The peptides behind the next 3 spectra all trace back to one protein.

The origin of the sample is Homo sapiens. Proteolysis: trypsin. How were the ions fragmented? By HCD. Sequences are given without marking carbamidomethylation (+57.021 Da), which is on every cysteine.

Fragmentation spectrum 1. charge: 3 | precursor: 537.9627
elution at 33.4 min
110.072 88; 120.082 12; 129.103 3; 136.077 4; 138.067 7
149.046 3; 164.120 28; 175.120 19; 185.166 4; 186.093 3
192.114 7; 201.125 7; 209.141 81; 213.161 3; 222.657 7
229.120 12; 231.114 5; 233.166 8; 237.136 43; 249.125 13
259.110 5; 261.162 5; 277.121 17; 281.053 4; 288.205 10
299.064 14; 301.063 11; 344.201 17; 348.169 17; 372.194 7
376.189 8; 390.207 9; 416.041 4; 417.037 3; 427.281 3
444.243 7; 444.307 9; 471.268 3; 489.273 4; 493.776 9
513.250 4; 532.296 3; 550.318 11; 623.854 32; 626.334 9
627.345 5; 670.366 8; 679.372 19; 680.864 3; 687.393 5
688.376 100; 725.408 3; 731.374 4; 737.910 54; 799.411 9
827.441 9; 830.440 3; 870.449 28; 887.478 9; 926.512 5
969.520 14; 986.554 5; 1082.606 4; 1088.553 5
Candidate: HVEFLVAENERLR
Est. probability: 99%
Lower-ranked matches: -
Peak identities:
110.072 88 <immonium H>; 120.082 12 <immonium F>; 129.103 3 <n/a>; 136.077 4 <n/a>; 138.067 7 <n/a>
149.046 3 <n/a>; 164.120 28 <n/a>; 175.120 19 <y(1)>; 185.166 4 <internal LV-CO>; 186.093 3 <n/a>
192.114 7 <n/a>; 201.125 7 <internal VE-CO>; 209.141 81 <a(2)>; 213.161 3 <internal LV>; 222.657 7 <y(3)++>
229.120 12 <internal VE>; 231.114 5 <n/a>; 233.166 8 <internal FL-CO>; 237.136 43 <b(2)>; 249.125 13 <internal EF-CO>
259.110 5 <internal EF-H2O>; 261.162 5 <internal FL>; 277.121 17 <internal EF>; 281.053 4 <n/a>; 288.205 10 <y(2)>
299.064 14 <n/a>; 301.063 11 <n/a>; 344.201 17 <y(5)++>; 348.169 17 <b(3)-H2O>; 372.194 7 <internal EFL-H2O>
376.189 8 <internal VEF>; 390.207 9 <internal EFL>; 416.041 4 <n/a>; 417.037 3 <n/a>; 427.281 3 <y(3)-NH3>
444.243 7 <y(7)++>; 444.307 9 <y(3)>; 471.268 3 <n/a>; 489.273 4 <internal VEFL>; 493.776 9 <y(8)++>
513.250 4 <b(4)>; 532.296 3 <n/a>; 550.318 11 <y(9)++>; 623.854 32 <y(10)++>; 626.334 9 <b(5)>
627.345 5 <n/a>; 670.366 8 <y(5)-NH3>; 679.372 19 <y(11)-H2O++>; 680.864 3 <n/a>; 687.393 5 <y(5)>
688.376 100 <y(11)++>; 725.408 3 <b(6)>; 731.374 4 <n/a>; 737.910 54 <y(12)++>; 799.411 9 <y(6)-NH3>
827.441 9 <n/a>; 830.440 3 <n/a>; 870.449 28 <y(7)-NH3>; 887.478 9 <y(7)>; 926.512 5 <n/a>
969.520 14 <y(8)-NH3>; 986.554 5 <y(8)>; 1082.606 4 <y(9)-NH3>; 1088.553 5 <n/a>

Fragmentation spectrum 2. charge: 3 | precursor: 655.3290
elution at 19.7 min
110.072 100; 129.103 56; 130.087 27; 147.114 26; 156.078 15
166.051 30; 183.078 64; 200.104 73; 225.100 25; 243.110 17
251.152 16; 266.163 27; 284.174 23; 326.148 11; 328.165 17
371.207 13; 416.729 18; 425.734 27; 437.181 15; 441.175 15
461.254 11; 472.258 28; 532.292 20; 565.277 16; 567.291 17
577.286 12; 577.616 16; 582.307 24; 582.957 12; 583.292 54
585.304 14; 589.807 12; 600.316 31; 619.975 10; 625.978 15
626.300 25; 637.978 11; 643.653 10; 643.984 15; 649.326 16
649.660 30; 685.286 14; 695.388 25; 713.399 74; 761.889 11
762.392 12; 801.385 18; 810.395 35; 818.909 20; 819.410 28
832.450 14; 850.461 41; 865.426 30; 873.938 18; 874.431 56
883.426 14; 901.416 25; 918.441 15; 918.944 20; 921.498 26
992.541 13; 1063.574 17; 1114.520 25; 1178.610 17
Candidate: AQQNTDKDAAAHLQTSHK
Est. probability: 99%
Lower-ranked matches: -
Peak identities:
110.072 100 <immonium H>; 129.103 56 <y(1)-H2O>; 130.087 27 <y(1)-NH3>; 147.114 26 <y(1)>; 156.078 15 <n/a>
166.051 30 <n/a>; 183.078 64 <b(2)-NH3>; 200.104 73 <b(2)>; 225.100 25 <internal SH>; 243.110 17 <internal QN>
251.152 16 <internal HL>; 266.163 27 <y(2)-H2O>; 284.174 23 <y(2)>; 326.148 11 <internal TSH>; 328.165 17 <b(3)>
371.207 13 <y(3)>; 416.729 18 <y(7)-H2O++>; 425.734 27 <y(7)++>; 437.181 15 <n/a>; 441.175 15 <n/a>
461.254 11 <y(8)++>; 472.258 28 <y(4)>; 532.292 20 <y(10)++>; 565.277 16 <n/a>; 567.291 17 <n/a>
577.286 12 <n/a>; 577.616 16 <n/a>; 582.307 24 <y(5)-H2O>; 582.957 12 <n/a>; 583.292 54 <y(5)-NH3>
585.304 14 <n/a>; 589.807 12 <y(11)++>; 600.316 31 <y(5)>; 619.975 10 <n/a>; 625.978 15 <n/a>
626.300 25 <b(12)++>; 637.978 11 <n/a>; 643.653 10 <n/a>; 643.984 15 <n/a>; 649.326 16 <precursor-H2O+++>
649.660 30 <precursor-NH3+++>; 685.286 14 <n/a>; 695.388 25 <y(6)-H2O>; 713.399 74 <y(6)>; 761.889 11 <y(14)++>
762.392 12 <y(14)++ M+1>; 801.385 18 <n/a>; 810.395 35 <y(15)-NH3++>; 818.909 20 <y(15)++>; 819.410 28 <y(15)++ M+1>
832.450 14 <y(7)-H2O>; 850.461 41 <y(7)>; 865.426 30 <n/a>; 873.938 18 <y(16)-H2O++>; 874.431 56 <y(16)-NH3++>
883.426 14 <n/a>; 901.416 25 <b(8)>; 918.441 15 <n/a>; 918.944 20 <n/a>; 921.498 26 <y(8)>
992.541 13 <y(9)>; 1063.574 17 <y(10)>; 1114.520 25 <b(11)>; 1178.610 17 <y(11)>

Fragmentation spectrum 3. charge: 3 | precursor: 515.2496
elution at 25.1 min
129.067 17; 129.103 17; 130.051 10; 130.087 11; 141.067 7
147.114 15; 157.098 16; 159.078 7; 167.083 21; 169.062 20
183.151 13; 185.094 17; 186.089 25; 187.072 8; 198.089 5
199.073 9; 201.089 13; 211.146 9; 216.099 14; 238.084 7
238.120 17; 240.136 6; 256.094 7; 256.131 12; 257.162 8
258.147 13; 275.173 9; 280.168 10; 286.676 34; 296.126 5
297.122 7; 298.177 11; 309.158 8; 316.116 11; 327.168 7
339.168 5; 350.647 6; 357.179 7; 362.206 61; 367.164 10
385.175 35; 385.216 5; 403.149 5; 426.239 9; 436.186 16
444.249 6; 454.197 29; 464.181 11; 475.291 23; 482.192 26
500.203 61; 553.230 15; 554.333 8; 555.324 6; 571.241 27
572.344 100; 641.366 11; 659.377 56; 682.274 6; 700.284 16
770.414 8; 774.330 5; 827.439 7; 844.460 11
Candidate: PSAEDAEGQSPLSQK
Est. probability: 99%
Lower-ranked matches: -
Peak identities:
129.067 17 <n/a>; 129.103 17 <y(1)-H2O>; 130.051 10 <n/a>; 130.087 11 <y(1)-NH3>; 141.067 7 <internal SA-H2O>
147.114 15 <y(1)>; 157.098 16 <a(2)>; 159.078 7 <internal SA>; 167.083 21 <b(2)-H2O>; 169.062 20 <n/a>
183.151 13 <internal PL-CO>; 185.094 17 <b(2)>; 186.089 25 <internal GQ>; 187.072 8 <internal DA>; 198.089 5 <internal QS-H2O>
199.073 9 <n/a>; 201.089 13 <internal AE>; 211.146 9 <internal PL>; 216.099 14 <internal QS>; 238.084 7 <n/a>
238.120 17 <b(3)-H2O>; 240.136 6 <n/a>; 256.094 7 <n/a>; 256.131 12 <b(3)>; 257.162 8 <y(2)-H2O>
258.147 13 <y(2)-NH3>; 275.173 9 <y(2)>; 280.168 10 <internal SPL-H2O>; 286.676 34 <y(5)++>; 296.126 5 <n/a>
297.122 7 <n/a>; 298.177 11 <internal SPL>; 309.158 8 <n/a>; 316.116 11 <internal AED>; 327.168 7 <n/a>
339.168 5 <n/a>; 350.647 6 <n/a>; 357.179 7 <a(4)>; 362.206 61 <y(3)>; 367.164 10 <b(4)-H2O>
385.175 35 <b(4)>; 385.216 5 <y(7)-H2O++>; 403.149 5 <internal SAED>; 426.239 9 <internal QSPL>; 436.186 16 <n/a>
444.249 6 <n/a>; 454.197 29 <n/a>; 464.181 11 <n/a>; 475.291 23 <y(4)>; 482.192 26 <b(5)-H2O>
500.203 61 <b(5)>; 553.230 15 <b(6)-H2O>; 554.333 8 <y(5)-H2O>; 555.324 6 <y(5)-NH3>; 571.241 27 <b(6)>
572.344 100 <y(5)>; 641.366 11 <y(6)-H2O>; 659.377 56 <y(6)>; 682.274 6 <b(7)-H2O>; 700.284 16 <b(7)>
770.414 8 <y(7)-NH3>; 774.330 5 <n/a>; 827.439 7 <y(8)-NH3>; 844.460 11 <y(8)>

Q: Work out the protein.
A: Nuclear receptor-binding factor 2 (NRBF2, Q96F24).

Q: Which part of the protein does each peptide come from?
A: AQQNTDKDAAAHLQTSHK (86-103), PSAEDAEGQSPLSQK (104-118), HVEFLVAENERLR (181-193).

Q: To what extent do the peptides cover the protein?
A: Coverage: 46 of 287 residues, 16%.